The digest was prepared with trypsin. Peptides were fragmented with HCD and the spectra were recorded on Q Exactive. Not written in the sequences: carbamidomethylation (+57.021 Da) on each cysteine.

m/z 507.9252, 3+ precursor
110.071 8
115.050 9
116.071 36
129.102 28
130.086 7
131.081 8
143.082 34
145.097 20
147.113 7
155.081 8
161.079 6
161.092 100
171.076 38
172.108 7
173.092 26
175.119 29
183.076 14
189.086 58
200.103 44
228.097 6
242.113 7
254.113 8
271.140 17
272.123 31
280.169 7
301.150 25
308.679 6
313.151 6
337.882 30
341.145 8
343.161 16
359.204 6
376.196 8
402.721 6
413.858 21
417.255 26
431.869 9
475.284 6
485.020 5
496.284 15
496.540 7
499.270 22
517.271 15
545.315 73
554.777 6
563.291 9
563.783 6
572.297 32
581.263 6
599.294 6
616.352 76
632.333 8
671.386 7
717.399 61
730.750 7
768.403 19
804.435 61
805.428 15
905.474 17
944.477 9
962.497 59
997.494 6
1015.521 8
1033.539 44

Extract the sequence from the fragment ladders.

The precursor is at m/z 507.9252, its charge is 3+, and its neutral mass is 1520.754 Da.

y ladder as read from the C-terminus, with water plus a proton (19.018) as the base:
y1 175.119: +156.101 = R
y? 417.255: +242.136 = perhaps E + L/I, or K + N (order unknown)
y? 545.315: +128.060 = Q
y? 616.352: +71.037 = A
y? 717.399: +101.047 = T
y? 804.435: +87.036 = S
y? 905.474: +101.039 = T
y? 962.497: +57.023 = G
y? 1033.539: +71.042 = A
Beyond the last y ion, up to the whole peptide (MH+): 488.22 = an unassigned stretch

Result: [gap 488.22]AGTSTAQ[gap 242.136]R, incomplete where a mass is shown.

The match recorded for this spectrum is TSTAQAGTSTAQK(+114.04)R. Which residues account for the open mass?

TSTAQ accounts for the 488.22 gap (calc. 488.223).
K(+114.04) accounts for the 242.136 gap (calc. 242.138).
Whole peptide: calculated 1520.754 Da, measured 1520.754.

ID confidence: confident
Peak identities: 145.097 is internal-TA-CO, 155.081 is internal-TA-H2O, 161.092 is a2, 171.076 is b2-H2O, 172.108 is internal-AQ-CO, 173.092 is internal-TA, 175.119 is y1, 189.086 is b2, 200.103 is internal-AQ, 271.140 is internal-AQA, 272.123 is b3-H2O, 301.150 is internal-TAQ, 308.679 is y4^2+, 343.161 is b4-H2O, 359.204 is y5^2+, 402.721 is y6^2+, 417.255 is y2, 517.271 is y9^2+, 545.315 is y3, 572.297 is y10-H2O^2+, 616.352 is y4, 717.399 is y5, 804.435 is y6, 905.474 is y7, 962.497 is y8, 1015.521 is y9-H2O, 1033.539 is y9